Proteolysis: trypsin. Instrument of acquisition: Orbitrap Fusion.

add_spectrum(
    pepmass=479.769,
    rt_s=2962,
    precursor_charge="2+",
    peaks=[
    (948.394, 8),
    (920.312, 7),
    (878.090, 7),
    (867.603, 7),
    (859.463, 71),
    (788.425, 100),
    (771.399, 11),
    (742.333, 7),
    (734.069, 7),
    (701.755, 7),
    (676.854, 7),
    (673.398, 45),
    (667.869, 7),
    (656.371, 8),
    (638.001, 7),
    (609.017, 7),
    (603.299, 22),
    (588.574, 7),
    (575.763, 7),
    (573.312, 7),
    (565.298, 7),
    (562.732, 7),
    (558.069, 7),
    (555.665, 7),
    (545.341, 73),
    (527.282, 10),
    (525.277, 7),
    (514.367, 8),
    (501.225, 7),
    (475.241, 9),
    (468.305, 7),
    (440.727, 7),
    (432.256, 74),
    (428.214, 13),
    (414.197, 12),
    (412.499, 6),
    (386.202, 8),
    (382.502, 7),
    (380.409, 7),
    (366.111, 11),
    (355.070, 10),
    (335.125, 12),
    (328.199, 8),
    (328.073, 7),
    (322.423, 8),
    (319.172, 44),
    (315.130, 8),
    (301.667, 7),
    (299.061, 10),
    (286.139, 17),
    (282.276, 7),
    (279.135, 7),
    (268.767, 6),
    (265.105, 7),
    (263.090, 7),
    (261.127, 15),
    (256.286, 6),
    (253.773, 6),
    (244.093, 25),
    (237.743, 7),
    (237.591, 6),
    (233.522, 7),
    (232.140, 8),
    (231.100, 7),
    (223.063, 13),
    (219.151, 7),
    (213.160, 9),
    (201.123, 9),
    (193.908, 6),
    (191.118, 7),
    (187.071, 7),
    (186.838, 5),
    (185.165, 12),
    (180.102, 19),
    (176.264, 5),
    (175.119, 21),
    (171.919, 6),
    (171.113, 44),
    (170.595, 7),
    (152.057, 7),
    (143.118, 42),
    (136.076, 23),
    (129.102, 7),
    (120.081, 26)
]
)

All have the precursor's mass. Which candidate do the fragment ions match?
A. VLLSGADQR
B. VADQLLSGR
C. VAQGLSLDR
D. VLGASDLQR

B
Count of matched b and y ions: 4 for A, 12 for B, 4 for C and 4 for D.

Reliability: 99%
Fragment annotation:
- a2, 143.118
- b2, 171.113
- y1, 175.119
- int(AD), 187.071
- int(LS), 201.123
- y2, 232.140
- int(DQ), 244.093
- b3, 286.139
- int(ADQ), 315.130
- y3, 319.172
- y6-H2O++, 328.199
- y7-NH3++, 386.202
- b4, 414.197
- int(ADQL), 428.214
- y4, 432.256
- b5, 527.282
- y5, 545.341
- y6-NH3, 656.371
- y6, 673.398
- y7-NH3, 771.399
- y7, 788.425
- y8, 859.463